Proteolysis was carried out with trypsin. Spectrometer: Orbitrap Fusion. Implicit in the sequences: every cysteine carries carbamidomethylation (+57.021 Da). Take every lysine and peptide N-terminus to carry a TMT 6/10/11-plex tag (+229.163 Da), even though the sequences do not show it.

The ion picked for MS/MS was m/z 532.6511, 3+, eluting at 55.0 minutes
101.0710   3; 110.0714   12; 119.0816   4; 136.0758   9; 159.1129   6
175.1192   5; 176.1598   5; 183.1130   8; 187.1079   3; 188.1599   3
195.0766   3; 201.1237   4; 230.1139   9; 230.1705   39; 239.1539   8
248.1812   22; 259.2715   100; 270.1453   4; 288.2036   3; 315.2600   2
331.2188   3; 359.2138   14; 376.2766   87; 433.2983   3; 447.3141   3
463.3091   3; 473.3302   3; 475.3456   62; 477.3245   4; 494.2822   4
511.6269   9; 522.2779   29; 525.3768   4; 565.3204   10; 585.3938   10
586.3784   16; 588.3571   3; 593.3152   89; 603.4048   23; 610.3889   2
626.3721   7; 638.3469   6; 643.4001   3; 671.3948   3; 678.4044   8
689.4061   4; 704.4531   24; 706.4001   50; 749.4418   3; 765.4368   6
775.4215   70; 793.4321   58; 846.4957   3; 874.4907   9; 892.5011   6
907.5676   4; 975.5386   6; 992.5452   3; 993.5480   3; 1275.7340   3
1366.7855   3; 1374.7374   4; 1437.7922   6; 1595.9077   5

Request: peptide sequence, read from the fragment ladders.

Precursor m/z = 532.6511, charge = 3+, neutral mass = 1594.931 Da.

Reading from the C-terminal end, the y series starts at water plus a proton (19.018):
y1 376.2766: +357.2588 = K(+229.16)
y2 475.3456: +99.0690 = V
y3 603.4048: +128.0592 = Q
y4 704.4531: +101.0483 = T
What remains between the final y ion and the whole peptide (MH+)? 891.49 = a stretch that the mass alone does not identify

We read the b series from the N-terminus, starting from a proton (1.007):
b1 359.2138: +358.2065 = E with the terminal +229.16
b2 522.2779: +163.0641 = Y
b3 593.3152: +71.0373 = A
b4 706.4001: +113.0849 = L/I
b5 793.4321: +87.0320 = S
b6 892.5011: +99.0690 = V
b7 993.5480: +101.0469 = T
Remaining mass between the last b ion and MH+ - H2O: 584.38 = a stretch that the mass alone does not identify

The assignment is EYAISVTQVK, and calculation gives its mass as 1594.934 Da. The masses do not tell L from I, so that choice is not read from the ladders.

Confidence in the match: almost certain
Explained peaks: 101.07: Q immonium; 136.08: Y immonium; 159.11: internal SV-CO; 183.11: internal IS-H2O; 187.11: internal SV; 201.12: internal IS; 230.11: internal TQ; 230.17: whole tag; 331.22: a1; 359.21: b1; 376.28: y1; 475.35: y2; 494.28: a2; 522.28: b2; 565.32: a3; 585.39: y3-H2O; 586.38: y3-NH3; 593.32: b3; 603.40: y3; 678.40: a4; 704.45: y4; 706.40: b4; 765.44: a5; 775.42: b5-H2O; 793.43: b5; 874.49: b6-H2O; 892.50: b6; 975.54: b7-H2O; 993.55: b7